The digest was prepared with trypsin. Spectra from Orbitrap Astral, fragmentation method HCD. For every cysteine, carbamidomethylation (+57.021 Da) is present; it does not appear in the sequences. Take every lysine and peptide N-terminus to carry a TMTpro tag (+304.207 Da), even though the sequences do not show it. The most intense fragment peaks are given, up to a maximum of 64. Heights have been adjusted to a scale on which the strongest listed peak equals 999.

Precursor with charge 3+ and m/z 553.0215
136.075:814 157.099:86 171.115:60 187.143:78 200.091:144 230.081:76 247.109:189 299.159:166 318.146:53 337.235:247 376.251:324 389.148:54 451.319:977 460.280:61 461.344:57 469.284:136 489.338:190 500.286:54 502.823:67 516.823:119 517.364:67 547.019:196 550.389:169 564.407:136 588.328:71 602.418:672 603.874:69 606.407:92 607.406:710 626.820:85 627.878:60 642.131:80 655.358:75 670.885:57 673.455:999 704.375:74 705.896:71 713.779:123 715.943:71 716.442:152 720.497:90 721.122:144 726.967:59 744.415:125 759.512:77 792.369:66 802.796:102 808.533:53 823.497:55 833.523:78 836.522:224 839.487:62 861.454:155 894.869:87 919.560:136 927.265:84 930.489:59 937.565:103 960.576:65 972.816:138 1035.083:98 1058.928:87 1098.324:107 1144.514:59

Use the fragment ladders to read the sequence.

A neutral mass of 1656.043 Da follows from the precursor at m/z 553.0215 with charge 3+.

y ladder from the C-terminus, baseline water + proton = 19.018:
y1 451.319: +432.301 = K(+304.21)
y2 550.389: +99.070 = V
y3 607.406: +57.017 = G
y4 720.497: +113.091 = L/I
MH+ minus the last y ion: 936.55 = unidentified residues

b ladder as read from the N-terminus, with a proton (1.007) as the base:
b1 376.251: +375.244 = A with the terminal +304.21
b2 489.338: +113.087 = L/I
b3 602.418: +113.080 = L/I
b4 673.455: +71.037 = A
b5 836.522: +163.067 = Y
b6 937.565: +101.043 = T

So the match is ALLAYTLGVK, and its mass works out to 1656.047 Da. Caveat: nothing in these steps tells L from I.

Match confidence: very strong, 99%
Fragment assignments:
136.075 → Imm-Y
157.099 → int GV
376.251 → b_1
451.319 → y_1
461.344 → a_2
489.338 → b_2
547.019 → prec-H2O 3+
550.389 → y_2
602.418 → b_3
607.406 → y_3
673.455 → b_4
720.497 → y_4
836.522 → b_5
919.560 → b_6-H2O
937.565 → b_6